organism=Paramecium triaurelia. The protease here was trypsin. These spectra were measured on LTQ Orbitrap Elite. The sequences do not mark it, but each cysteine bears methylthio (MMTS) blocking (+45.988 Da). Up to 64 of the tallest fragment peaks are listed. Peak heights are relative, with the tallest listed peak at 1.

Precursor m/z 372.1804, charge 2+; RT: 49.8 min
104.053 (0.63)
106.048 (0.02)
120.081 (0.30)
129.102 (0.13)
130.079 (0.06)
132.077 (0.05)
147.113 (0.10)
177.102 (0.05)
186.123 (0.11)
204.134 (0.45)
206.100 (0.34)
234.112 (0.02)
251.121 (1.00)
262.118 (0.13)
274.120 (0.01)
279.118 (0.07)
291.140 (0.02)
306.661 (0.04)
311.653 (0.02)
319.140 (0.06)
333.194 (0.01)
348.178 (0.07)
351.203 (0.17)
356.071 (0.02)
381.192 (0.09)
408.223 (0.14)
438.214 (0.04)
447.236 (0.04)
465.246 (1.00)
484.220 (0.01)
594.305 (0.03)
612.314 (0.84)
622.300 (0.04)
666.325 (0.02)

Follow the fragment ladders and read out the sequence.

The neutral mass calculated from the precursor m/z 372.1804 and charge 2+ is 742.346 Da.

y ions, from the C-terminus, starting at water plus a proton (19.018):
y1 147.113: +128.095 = K
y2 204.134: +57.021 = G
y3 351.203: +147.069 = F
y4 408.223: +57.020 = G
y5 465.246: +57.023 = G
y6 612.314: +147.068 = F
Delta mass, final y ion to intact peptide (MH+): 131.04 = M

Peptide: MFGGFGK | calculated mass: 742.347 Da.

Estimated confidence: very strong, 99%
Marked peaks: 104.053 [imm M], 120.081 [imm F], 129.102 [y1-18], 147.113 [y1], 186.123 [y2-18], 204.134 [y2], 251.121 [a2], 262.118 [internal FGG], 279.118 [b2], 306.661 [y6^2], 319.140 [internal GGFG], 333.194 [y3-18], 351.203 [y3], 408.223 [y4], 465.246 [y5], 612.314 [y6]